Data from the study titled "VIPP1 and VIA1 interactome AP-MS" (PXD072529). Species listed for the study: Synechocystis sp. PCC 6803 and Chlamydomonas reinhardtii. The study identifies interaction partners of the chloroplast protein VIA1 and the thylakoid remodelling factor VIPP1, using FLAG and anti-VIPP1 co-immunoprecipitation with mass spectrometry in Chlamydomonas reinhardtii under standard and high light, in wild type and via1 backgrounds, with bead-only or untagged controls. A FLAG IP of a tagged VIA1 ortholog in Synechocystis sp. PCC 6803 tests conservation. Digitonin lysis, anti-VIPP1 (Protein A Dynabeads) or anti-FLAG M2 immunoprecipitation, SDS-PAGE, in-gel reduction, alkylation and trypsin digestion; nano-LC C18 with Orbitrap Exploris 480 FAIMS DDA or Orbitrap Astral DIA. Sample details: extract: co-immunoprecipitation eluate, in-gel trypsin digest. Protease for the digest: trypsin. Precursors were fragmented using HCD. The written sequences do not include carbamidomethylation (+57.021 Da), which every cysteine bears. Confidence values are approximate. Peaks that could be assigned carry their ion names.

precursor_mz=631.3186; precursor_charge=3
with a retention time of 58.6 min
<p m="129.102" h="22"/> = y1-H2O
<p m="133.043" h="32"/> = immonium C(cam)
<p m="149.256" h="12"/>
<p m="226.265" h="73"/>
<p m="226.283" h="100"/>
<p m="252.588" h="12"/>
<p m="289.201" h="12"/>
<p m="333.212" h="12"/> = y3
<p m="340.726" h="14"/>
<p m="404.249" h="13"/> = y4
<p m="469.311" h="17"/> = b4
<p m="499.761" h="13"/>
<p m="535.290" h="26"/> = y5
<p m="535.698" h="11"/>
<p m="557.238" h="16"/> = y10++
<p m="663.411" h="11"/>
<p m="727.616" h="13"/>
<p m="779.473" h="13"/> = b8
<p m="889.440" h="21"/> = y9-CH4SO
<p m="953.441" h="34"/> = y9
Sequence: LNKLPAAACGDM(+15.99)VMASVK [0.85]; or something else [0.15]
Modifications: oxidation on M12 | Calculated monoisotopic mass: 1890.9366 Da | Precursor error: -1.4 ppm | Matched intensity: 43% | Bond coverage: 6 of 17 | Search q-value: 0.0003 | Protein: Uncharacterized protein (CHLRE_04g211800v5, A8J9W0) | Precursor neutral mass: 1890.934 Da | Residues whose order the peaks leave open: L1-L4, P5-A8, G10-V13, S16-K18